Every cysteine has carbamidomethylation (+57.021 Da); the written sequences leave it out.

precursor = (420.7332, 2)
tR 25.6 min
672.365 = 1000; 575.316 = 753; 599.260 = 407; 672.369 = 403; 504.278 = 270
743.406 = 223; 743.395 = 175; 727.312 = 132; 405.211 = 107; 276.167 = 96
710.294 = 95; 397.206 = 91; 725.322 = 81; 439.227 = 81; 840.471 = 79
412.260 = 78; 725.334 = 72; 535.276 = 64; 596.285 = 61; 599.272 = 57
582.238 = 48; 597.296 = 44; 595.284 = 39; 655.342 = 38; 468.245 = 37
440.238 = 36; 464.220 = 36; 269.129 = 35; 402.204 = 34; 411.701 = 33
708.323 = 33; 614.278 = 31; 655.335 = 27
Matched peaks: 276.167 (y2) | 397.206 (internal PAVE) | 405.211 (y3) | 504.278 (y4) | 575.316 (y5) | 655.342 (y6-NH3) | 672.369 (y6) | 743.406 (y7)
Candidate: PAPAVETR (0.99)
Mods: none; Elemental formula: C36H61N11O12; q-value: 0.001; Neutral mass: 839.452 Da

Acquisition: Proteolysis was carried out with trypsin. Data were collected on timsTOF HT.